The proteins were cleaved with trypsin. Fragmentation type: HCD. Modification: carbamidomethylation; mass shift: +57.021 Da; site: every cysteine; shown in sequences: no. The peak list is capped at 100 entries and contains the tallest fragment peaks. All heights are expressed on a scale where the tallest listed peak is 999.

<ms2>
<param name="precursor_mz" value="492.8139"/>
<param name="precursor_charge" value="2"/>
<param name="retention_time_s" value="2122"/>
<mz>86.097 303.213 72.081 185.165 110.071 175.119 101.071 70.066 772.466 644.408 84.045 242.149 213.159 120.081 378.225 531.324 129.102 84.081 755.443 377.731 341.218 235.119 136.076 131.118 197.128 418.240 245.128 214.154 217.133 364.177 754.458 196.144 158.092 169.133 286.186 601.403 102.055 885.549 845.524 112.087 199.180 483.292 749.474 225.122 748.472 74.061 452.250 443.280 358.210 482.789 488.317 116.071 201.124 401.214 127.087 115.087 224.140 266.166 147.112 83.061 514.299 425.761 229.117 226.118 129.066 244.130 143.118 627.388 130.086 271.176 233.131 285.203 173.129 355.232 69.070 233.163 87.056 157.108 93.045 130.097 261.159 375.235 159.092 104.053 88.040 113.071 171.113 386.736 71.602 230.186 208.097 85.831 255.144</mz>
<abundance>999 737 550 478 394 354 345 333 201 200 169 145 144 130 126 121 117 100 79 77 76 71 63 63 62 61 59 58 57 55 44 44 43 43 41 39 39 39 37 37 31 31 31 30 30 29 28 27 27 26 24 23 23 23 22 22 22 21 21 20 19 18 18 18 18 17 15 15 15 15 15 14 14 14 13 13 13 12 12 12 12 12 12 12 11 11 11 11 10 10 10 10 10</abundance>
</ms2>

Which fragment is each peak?
y1 +R (175.119); y2 +K (303.213); y3 +D (418.240); y4 +L (531.324); y4 2+ (266.166); y5 +I (644.408); y6 +Q (772.466); y6 2+ (386.736); y7 +L (885.549); y7 2+ (443.280); b2 +VL (213.159); b3 +Q (341.218); y1-H2O (157.108); y1-NH3 (158.092); y2-H2O (285.203); y2-NH3 (286.186); y3-NH3 (401.214); y4-NH3 (514.299); y6-H2O (754.458); y6-NH3 (755.443); y6-H2O 2+ (377.731); y6-NH3 2+ (378.225); a2 (185.165); int LD-CO (201.124); int LQ-CO (214.154); int LD (229.117); int LQ (242.149); int DK (244.130); int LQI (355.232); imm(V) (72.081); imm(Q-NH3) (84.045); imm(K-NH3) (84.081); imm(L/I) (86.097); imm(D) (88.040); imm(Q) (101.071); imm(R-NH3) (112.087)

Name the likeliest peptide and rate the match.
VLQILDKR 99%

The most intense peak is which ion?
The ion imm(L/I) gives the peak at m/z 86.097; it corresponds to the immonium ion of leucine or isoleucine.

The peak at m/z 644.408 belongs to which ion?
Ion y5 is the peak at m/z 644.408: the last 5 residues (ILDKR), charge 1+.

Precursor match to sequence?
Computed m/z 492.8137, giving +0.5 ppm error.